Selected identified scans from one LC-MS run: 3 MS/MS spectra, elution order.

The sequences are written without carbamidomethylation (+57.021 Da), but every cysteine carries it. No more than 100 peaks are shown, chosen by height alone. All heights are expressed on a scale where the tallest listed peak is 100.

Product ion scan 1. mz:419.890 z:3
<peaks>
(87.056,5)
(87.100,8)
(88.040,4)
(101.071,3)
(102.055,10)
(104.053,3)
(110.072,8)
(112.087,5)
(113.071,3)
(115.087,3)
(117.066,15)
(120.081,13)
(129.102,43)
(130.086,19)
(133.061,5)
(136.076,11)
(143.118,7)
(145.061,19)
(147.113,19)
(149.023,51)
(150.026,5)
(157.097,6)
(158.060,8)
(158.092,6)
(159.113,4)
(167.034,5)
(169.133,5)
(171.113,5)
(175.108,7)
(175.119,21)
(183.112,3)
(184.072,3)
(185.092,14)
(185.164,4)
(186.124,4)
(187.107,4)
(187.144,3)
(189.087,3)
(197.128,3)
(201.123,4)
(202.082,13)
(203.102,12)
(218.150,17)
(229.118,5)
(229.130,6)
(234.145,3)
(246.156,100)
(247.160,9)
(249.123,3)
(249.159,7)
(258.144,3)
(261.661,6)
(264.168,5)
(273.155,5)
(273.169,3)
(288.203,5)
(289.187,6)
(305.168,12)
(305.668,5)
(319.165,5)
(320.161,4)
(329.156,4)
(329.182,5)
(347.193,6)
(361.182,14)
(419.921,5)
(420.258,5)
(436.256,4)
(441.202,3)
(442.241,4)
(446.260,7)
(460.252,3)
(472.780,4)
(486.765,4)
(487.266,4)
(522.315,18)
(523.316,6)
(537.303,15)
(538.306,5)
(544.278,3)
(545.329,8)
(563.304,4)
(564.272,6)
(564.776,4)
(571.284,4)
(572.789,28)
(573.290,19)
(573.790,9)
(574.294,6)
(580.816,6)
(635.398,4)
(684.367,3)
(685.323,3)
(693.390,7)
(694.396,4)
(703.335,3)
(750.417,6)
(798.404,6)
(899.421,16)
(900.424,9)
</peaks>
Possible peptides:
* LGDRLENVDAR, probability 99%
Matched peaks:
87.056  Imm-N
88.040  Imm-D
102.055  Imm-E
112.087  Imm-R-NH3
143.118  a2
158.092  y1-NH3
171.113  b2
175.119  y1
229.130  y2-NH3
246.156  y2
247.160  y2 13C
258.144  a3
329.156  int. GDR
361.182  y3
442.241  b4
460.252  y4
486.765  y8(2+)
487.266  y8(2+) 13C
544.278  y9(2+)
564.272  y10-NH3(2+)
564.776  y10-NH3(2+) 13C
572.789  y10(2+)
573.290  y10(2+) 13C
573.790  y10(2+) 13C2
574.294  y10(2+) 13C3
684.367  b6
685.323  y6-H2O
703.335  y6
798.404  b7

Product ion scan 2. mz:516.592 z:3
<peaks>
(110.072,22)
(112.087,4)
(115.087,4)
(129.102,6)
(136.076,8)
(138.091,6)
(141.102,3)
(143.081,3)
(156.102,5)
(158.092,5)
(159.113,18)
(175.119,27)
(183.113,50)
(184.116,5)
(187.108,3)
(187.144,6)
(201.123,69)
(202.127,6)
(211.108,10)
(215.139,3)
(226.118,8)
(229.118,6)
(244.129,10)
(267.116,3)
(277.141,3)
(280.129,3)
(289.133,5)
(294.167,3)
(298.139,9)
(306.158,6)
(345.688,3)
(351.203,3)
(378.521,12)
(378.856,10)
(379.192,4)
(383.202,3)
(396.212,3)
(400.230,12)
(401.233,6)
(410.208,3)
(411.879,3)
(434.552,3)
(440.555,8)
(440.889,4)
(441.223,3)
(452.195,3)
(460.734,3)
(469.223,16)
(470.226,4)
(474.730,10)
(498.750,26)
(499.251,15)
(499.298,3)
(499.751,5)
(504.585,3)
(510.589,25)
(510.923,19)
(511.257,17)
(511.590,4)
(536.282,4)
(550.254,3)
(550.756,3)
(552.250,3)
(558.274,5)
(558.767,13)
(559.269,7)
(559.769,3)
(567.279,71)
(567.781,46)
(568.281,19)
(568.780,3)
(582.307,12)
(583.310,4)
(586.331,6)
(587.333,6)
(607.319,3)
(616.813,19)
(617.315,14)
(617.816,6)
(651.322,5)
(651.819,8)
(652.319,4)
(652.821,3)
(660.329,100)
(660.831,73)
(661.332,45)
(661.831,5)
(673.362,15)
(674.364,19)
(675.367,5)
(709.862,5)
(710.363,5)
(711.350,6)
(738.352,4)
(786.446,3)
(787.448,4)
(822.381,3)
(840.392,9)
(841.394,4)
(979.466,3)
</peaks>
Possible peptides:
* EVSVHREEIYMR, probability 99%
Matched peaks:
110.072  Imm-H
112.087  Imm-R-NH3
136.076  Imm-Y
158.092  y1-NH3
159.113  int. VS-CO
175.119  y1
187.108  int. VS
201.123  a2
202.127  a2 13C
211.108  b2-H2O
229.118  b2
289.133  y2-NH3
294.167  int. HR
298.139  b3-H2O
306.158  y2
345.688  b6-H2O(2+)
410.208  b7-H2O(2+)
440.555  y10(3+)
440.889  y10(3+) 13C
441.223  y10(3+) 13C2
452.195  y3-NH3
469.223  y3
470.226  y3 13C
474.730  b8-H2O(2+)
498.750  y7(2+)
499.251  y7(2+) 13C
499.751  y7(2+) 13C2
510.589  p-H2O(3+)
510.923  p-H2O(3+) 13C
511.257  p-H2O(3+) 13C2
511.590  p-H2O(3+) 13C3
552.250  int. HREE
558.274  y8-H2O(2+)
558.767  y8-NH3(2+)
559.269  y8-NH3(2+) 13C
559.769  y8-NH3(2+) 13C2
567.279  y8(2+)
567.781  y8(2+) 13C
568.281  y8(2+) 13C2
568.780  y8(2+) 13C3
582.307  y4
583.310  y4 13C
616.813  y9(2+)
617.315  y9(2+) 13C
617.816  y9(2+) 13C2
651.322  y10-H2O(2+)
651.819  y10-NH3(2+)
652.319  y10-NH3(2+) 13C
652.821  y10-NH3(2+) 13C2
660.329  y10(2+)
660.831  y10(2+) 13C
661.332  y10(2+) 13C2
661.831  y10(2+) 13C3
709.862  y11(2+)
710.363  y11(2+) 13C
711.350  y5
822.381  y6-H2O
840.392  y6
841.394  y6 13C
979.466  y7-NH3
Likely also present: AATLSSVPAGR, charge 2, m/z 515.29; its peaks: b2 143.081, b3 244.129, y4 400.230, y5 499.298, y6 586.331, y7 673.362, y8 786.446

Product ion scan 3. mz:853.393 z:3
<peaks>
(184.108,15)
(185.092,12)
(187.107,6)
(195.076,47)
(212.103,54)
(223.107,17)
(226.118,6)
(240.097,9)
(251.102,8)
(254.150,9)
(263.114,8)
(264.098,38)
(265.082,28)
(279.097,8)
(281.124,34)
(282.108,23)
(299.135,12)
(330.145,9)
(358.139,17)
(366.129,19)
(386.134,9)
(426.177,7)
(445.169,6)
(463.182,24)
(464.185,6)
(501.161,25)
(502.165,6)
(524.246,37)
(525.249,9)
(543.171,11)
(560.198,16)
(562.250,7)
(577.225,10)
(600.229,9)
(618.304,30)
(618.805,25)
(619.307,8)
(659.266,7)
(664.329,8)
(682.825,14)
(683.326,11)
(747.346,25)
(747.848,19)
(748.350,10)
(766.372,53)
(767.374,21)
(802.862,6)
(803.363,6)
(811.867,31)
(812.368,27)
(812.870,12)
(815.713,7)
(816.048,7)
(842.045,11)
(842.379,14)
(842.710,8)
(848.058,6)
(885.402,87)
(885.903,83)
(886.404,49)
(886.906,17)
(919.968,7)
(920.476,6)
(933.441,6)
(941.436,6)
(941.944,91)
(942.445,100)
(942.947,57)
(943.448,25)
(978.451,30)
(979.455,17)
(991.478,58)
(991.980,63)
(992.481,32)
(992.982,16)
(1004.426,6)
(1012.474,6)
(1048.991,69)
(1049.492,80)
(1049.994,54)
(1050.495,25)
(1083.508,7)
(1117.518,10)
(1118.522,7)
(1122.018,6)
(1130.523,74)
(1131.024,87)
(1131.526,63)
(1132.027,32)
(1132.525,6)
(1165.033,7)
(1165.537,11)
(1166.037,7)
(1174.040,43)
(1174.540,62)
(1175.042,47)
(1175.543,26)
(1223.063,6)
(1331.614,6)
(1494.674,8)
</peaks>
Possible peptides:
* NPSYDVLFEEETRPDLEGYER, probability 99%
Matched peaks:
184.108  a2
185.092  int. PS
195.076  b2-NH3
212.103  b2
223.107  int. SY-CO
251.102  int. SY
279.097  int. YD
281.124  b3-H2O
282.108  b3-NH3
299.135  b3
366.129  int. SYD
445.169  b4-NH3
463.182  int. PSYD
464.185  int. PSYD 13C
524.246  y4
525.249  y4 13C
560.198  b5-NH3
562.250  int. PSYDV
577.225  b5
618.304  y10(2+)
618.805  y10(2+) 13C
619.307  y10(2+) 13C2
659.266  b6-NH3
682.825  y11(2+)
683.326  y11(2+) 13C
747.346  y12(2+)
747.848  y12(2+) 13C
748.350  y12(2+) 13C2
766.372  y6
767.374  y6 13C
802.862  y13-H2O(2+)
803.363  y13-H2O(2+) 13C
811.867  y13(2+)
812.368  y13(2+) 13C
812.870  y13(2+) 13C2
885.402  y14(2+)
885.903  y14(2+) 13C
886.404  y14(2+) 13C2
886.906  y14(2+) 13C3
941.944  y15(2+)
942.445  y15(2+) 13C
942.947  y15(2+) 13C2
943.448  y15(2+) 13C3
978.451  y8
979.455  y8 13C
991.478  y16(2+)
991.980  y16(2+) 13C
992.481  y16(2+) 13C2
992.982  y16(2+) 13C3
1048.991  y17(2+)
1049.492  y17(2+) 13C
1049.994  y17(2+) 13C2
1050.495  y17(2+) 13C3
1117.518  y9-NH3
1118.522  y9-NH3 13C
1130.523  y18(2+)
1131.024  y18(2+) 13C
1131.526  y18(2+) 13C2
1132.027  y18(2+) 13C3
1165.033  y19-H2O(2+)
1165.537  y19-H2O(2+) 13C
1166.037  y19-H2O(2+) 13C2
1174.040  y19(2+)
1174.540  y19(2+) 13C
1175.042  y19(2+) 13C2
1175.543  y19(2+) 13C3
Likely also present: AAIGVVLAAGGYPADYAK, charge 2, m/z 853.96; its peaks: y6 664.329, y9 941.436, y10 1012.474, y11 1083.508

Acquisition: Organism(s): Aliivibrio salmonicida LFI1238. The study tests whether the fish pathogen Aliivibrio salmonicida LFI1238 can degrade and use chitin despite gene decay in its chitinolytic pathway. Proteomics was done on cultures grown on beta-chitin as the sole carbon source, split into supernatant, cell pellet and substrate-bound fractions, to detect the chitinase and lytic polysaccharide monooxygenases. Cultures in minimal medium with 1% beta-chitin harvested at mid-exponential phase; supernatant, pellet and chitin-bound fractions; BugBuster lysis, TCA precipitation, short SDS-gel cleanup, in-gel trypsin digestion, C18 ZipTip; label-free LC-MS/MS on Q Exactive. Recorded for this sample: strain: LFI1238; medium: minimal medium with 1% beta-chitin as sole carbon source; time: mid-exponential phase. The protease used was trypsin. Instrument: Q Exactive; fragmentation: HCD.